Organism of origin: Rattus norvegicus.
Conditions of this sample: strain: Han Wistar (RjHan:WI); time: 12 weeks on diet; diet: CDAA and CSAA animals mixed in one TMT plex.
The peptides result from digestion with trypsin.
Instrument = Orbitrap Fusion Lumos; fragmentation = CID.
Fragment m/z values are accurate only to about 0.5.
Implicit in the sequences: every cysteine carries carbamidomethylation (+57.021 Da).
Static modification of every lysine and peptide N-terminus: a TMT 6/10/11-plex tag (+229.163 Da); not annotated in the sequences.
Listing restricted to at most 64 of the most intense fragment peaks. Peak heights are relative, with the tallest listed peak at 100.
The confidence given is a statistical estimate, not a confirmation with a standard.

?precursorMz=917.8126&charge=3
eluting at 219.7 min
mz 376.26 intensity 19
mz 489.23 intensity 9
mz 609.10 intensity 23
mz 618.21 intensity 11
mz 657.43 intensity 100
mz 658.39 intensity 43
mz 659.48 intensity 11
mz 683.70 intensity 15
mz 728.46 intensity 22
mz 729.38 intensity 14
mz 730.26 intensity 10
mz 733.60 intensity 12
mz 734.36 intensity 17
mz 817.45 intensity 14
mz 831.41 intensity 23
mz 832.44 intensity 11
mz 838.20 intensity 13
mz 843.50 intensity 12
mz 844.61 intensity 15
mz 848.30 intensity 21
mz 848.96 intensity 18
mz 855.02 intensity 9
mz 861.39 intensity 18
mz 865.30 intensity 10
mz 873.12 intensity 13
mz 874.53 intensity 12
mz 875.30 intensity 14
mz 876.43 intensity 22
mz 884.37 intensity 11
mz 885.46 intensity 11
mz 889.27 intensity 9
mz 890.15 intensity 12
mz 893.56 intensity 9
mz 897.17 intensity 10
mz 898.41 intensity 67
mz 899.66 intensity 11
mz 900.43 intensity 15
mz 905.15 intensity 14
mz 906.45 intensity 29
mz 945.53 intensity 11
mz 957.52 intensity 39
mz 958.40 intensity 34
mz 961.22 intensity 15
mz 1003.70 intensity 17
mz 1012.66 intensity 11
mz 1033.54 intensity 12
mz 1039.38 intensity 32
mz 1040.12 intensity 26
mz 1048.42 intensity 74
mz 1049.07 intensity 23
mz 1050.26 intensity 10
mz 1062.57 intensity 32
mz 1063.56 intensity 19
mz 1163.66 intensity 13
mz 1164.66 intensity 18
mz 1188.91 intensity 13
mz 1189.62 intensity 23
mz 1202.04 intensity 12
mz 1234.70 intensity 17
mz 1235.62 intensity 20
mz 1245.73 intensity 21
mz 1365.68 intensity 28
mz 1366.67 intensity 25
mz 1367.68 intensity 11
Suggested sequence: LQSFDEITAMTGDGVNDAPALK
Assignment confidence: probable, 90%
PTMs: only the fixed ones
Formula: C114[13C]8H197N27[15N]2O40S
Monoisotopic mass: 2750.4202 Da
Precursor error: -1.6 ppm
Matched intensity: 48%
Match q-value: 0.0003
Termini: one end was not made by the enzyme
Residues whose order the peaks leave open: L1-I7, G12-G14, P19-A20
Peaks accounted for:
376.26,y_1
489.23,y_2
657.43,y_4
658.39,y_4+i
728.46,y_5
729.38,y_5+i
734.36,b_11^2
843.50,y_6
848.30,b_14^2
898.41,b_15^2
957.52,y_7
1003.70,b_17-H2O^2
1012.66,b_17^2
1048.42,b_18^2
1062.57,b_7
1063.56,b_7+i
1163.66,b_8
1188.91,b_21^2
1234.70,b_9
1365.68,b_10
1366.67,b_10+i